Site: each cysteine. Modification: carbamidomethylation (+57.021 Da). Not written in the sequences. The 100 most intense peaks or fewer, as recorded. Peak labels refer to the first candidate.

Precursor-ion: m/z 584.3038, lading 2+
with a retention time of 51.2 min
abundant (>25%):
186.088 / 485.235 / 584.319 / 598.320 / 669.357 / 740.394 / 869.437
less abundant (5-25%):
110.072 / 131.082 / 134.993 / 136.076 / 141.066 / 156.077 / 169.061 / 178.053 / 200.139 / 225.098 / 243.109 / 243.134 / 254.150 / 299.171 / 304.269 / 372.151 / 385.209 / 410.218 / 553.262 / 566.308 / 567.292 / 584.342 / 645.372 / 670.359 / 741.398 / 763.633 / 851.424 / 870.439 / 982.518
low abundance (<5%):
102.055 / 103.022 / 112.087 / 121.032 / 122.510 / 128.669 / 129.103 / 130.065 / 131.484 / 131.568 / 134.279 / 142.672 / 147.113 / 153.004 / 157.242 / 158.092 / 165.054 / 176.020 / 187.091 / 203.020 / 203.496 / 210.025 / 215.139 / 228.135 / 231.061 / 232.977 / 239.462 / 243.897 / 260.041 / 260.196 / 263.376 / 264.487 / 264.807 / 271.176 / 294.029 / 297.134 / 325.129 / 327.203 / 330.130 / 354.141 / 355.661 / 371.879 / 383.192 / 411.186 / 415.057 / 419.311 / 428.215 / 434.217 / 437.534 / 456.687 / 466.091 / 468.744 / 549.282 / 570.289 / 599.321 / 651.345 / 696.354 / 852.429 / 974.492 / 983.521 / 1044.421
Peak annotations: E immonium (102.055), H immonium (110.072), y1+ (156.077), a2+ (158.092), b2-NH3+ (169.061), b2+ (186.088), b2+ iso1 (187.091), int(NI-CO) (200.139), int(IE-CO) (215.139), y2-H2O+ (225.098), int(NI) (228.135), y2+ (243.109), int(IE) (243.134), a3+ (271.176), b3+ (299.171), y3-H2O+ (354.141), y3+ (372.151), int(IEAA) (385.209), b4-NH3+ (411.186), b4+ (428.215), y4+ (485.235), b6-NH3+ (553.262), b6+ (570.289), y5+ (598.320), y5+ iso1 (599.321), y6-H2O+ (651.345), y6+ (669.357), y6+ iso1 (670.359), y7+ (740.394), y7+ iso1 (741.398), y8-H2O+ (851.424), y8-H2O+ iso1 (852.429), y8+ (869.437), y8+ iso1 (870.439), y9+ (982.518), y9+ iso1 (983.521)
Match: ANIEAAILESH (99%)
Modified residues: none; Chemical formula: C50H82N14O18; Theoretical neutral mass: 1166.5932 Da; Precursor mass error: -0.1 ppm; Explained intensity: 64%; Source protein: Homeobox-containing protein 1 (HMBOX1, Q6NT76); Protein positions: 341-351; Protein's organism: Homo sapiens; Neutral mass: 1166.593 Da; Order not fixed by the main ion series: A1-N2

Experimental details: Origin (species): Homo sapiens. Sample details: strain: U2OS; material: cells; extract: SUMO-modified peptides enriched; method: Q Exactive HF, fractionated; fraction: fraction 1. Fragmented using HCD.